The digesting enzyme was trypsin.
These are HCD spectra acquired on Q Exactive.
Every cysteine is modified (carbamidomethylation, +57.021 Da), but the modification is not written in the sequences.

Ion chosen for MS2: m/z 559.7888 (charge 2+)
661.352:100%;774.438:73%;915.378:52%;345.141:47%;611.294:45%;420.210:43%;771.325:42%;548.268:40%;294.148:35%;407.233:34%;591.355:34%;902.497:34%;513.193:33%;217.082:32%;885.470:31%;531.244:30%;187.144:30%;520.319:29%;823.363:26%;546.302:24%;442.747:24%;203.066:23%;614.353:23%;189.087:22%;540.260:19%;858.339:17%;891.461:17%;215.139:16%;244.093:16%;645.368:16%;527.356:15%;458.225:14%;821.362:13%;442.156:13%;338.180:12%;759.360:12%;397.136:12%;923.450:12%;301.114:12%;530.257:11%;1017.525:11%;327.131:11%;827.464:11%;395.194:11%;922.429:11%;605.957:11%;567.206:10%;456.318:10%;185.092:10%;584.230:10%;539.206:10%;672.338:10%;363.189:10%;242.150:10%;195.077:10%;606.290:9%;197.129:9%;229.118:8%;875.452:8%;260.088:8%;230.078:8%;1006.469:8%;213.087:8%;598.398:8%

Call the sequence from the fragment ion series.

The precursor's neutral mass is 1117.563 Da, given m/z 559.7888 and charge 2+.

Here is the y series, read from the C-terminus and starting from water plus a proton (19.018):
y(n) 363.189: +344.171 = a stretch that the mass alone does not identify
y(n) 420.210: +57.021 = G
y(n) 548.268: +128.058 = Q
y(n) 661.352: +113.084 = L/I
y(n) 774.438: +113.086 = L/I
y(n) 902.497: +128.059 = Q
y(n) 1017.525: +115.028 = D
The gap from the last y ion to the whole peptide (MH+) is 101.05, which corresponds to T

Stepping through the b ions from the N-terminus, beginning from a proton (1.007):
b2 217.082: +216.075 = a gap consistent with D + T, or E + S
b3 345.141: +128.059 = Q
b4 458.225: +113.084 = L/I

What the steps support is TDQLLQG<344.171>; they leave the rest open. Each L may be isoleucine.

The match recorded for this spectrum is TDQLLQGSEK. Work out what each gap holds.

344.171: SEK, 344.170 by calculation
Whole peptide: calculated 1117.562 Da, measured 1117.563.

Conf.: near certain, 99%
Identified fragments: a2 at 189.09 | b2 at 217.08 | b3-H2O at 327.13 | b3 at 345.14 | y3 at 363.19 | y4 at 420.21 | y8-H2O^2 at 442.75 | b4 at 458.23 | y5-H2O at 530.26 | y5-NH3 at 531.24 | y5 at 548.27 | y6 at 661.35 | y7 at 774.44 | y8-NH3 at 885.47 | y8 at 902.50 | y9 at 1017.53